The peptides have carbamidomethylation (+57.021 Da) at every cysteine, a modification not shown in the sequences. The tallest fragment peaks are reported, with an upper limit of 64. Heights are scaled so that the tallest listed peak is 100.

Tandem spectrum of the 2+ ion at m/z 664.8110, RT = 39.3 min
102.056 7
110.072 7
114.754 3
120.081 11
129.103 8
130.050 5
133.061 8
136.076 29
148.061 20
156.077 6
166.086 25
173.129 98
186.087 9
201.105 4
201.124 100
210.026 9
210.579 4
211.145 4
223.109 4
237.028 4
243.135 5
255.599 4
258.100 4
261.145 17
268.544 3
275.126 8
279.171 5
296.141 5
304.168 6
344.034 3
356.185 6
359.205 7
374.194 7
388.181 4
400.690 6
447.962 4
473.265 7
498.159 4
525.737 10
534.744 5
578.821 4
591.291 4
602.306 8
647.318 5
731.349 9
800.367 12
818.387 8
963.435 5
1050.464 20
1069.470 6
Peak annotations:
102.06 → imm. E
110.07 → imm. H
130.05 → y1-H2O
136.08 → imm. Y
148.06 → y1
243.14 → y2-H2O
261.15 → y2
275.13 → b2
356.19 → b3-H2O
374.19 → b3
400.69 → b7-H2O++
473.27 → b4
525.74 → b9-H2O++
534.74 → b9++
591.29 → b10++
602.31 → b5
731.35 → b6
800.37 → b7-H2O
818.39 → b7
963.44 → b8-H2O
1050.46 → b9-H2O
Matches: {"HHVVEESYSLE": 0.99}
Modifications: none
Formula: C58H85N15O21
Intensity explained: 36%
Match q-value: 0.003
Precursor neutral mass: 1327.607 Da
Termini: one end was not made by the enzyme
Stretches of unproven order: Y8-S9

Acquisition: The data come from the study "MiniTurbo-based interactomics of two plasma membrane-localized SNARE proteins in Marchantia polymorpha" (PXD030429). The biological source of the sample is Marchantia polymorpha. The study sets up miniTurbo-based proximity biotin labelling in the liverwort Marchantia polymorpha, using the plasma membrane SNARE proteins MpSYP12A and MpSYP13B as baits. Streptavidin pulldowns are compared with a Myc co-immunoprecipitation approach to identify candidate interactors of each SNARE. Protein digestion was performed with trypsin. Instrument: Q Exactive; fragmentation: HCD.